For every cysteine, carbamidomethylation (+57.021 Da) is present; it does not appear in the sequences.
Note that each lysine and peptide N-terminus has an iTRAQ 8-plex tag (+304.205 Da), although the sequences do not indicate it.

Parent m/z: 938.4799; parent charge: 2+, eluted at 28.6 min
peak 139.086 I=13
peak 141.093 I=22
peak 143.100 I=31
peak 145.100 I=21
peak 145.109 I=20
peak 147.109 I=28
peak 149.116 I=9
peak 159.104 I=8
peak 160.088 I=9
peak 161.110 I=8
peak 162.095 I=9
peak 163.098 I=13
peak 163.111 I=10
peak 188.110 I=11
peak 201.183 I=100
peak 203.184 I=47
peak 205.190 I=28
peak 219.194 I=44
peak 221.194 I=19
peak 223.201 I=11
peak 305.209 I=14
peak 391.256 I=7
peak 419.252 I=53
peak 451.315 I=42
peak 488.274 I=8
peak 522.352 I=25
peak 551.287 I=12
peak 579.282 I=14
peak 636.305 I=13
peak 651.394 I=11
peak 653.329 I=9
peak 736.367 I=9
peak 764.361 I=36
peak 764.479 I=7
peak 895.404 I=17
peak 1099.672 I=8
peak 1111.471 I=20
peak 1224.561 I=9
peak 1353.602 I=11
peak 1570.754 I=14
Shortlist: {"NCGQMSEIEAK with an M+1 precursor": 0.90}
PTMs: only the fixed ones | Backbone bonds with an ion: 9 of 10 | Neutral mass: 1874.945 Da (M+1 peak)
Identified fragments: {"451.315": "y1+", "522.352": "y2+", "651.394": "y3+", "764.479": "y4+", "419.252": "b1+", "579.282": "b2+", "636.305": "b3+", "764.361": "b4+", "895.404": "b5+", "1111.471": "b7+", "1224.561": "b8+", "1353.602": "b9+", "391.256": "a1+", "551.287": "a2+", "736.367": "a4+", "305.209": "intact tag"}

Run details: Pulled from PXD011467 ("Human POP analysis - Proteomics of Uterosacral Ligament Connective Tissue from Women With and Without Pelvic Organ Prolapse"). The sample under study is from Homo sapiens. Experimental condition: material: uterosacral ligament connective tissue. Enzymatic digestion was performed using trypsin. MS/MS acquired on Q Exactive.